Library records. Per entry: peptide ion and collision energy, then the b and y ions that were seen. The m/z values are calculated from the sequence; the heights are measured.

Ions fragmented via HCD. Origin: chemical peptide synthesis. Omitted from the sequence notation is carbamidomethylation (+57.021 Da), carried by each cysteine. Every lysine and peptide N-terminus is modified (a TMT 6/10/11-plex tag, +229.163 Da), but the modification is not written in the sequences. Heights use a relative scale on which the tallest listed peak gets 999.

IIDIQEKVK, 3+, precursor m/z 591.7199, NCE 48
343.254 609 b1
376.276 490 y1
416.805 40 y3(2+)
456.338 190 b2
475.344 280 y2
481.326 20 y4(2+)
545.355 50 y5(2+)
571.365 999 b3
601.897 80 y6(2+)
649.908 20 b7(2+)
659.411 50 y7(2+)
684.449 110 b4
715.953 20 y8(2+)
812.508 110 b5
832.602 40 y3
941.551 90 b6
961.645 20 y4
1089.703 30 y5

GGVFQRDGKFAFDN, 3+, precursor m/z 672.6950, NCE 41
133.061 130 y1
248.088 100 y2
287.192 100 b1
344.213 270 b2
395.156 40 y3
437.758 120 b6(2+)
443.282 999 b3
495.272 360 b7(2+)
523.783 20 b8(2+)
590.350 579 b4
702.412 40 b9(2+)
718.409 210 b5
836.936 30 y12(2+)
865.447 210 y13(2+)
989.537 50 b7
1027.541 70 y7
1046.558 90 b8
1142.568 30 y8
1573.796 30 y11

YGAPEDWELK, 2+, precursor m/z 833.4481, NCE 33
376.276 589 y1
393.234 390 b1
450.255 430 b2
489.360 490 y2
521.292 979 b3
573.306 20 y7(2+)
618.402 230 y3
747.387 140 b5
804.482 899 y4
862.414 999 b6
919.509 160 y5
1048.494 180 b7
1145.604 909 y7
1177.536 340 b8
1216.641 110 y8
1273.663 390 y9
1290.620 140 b9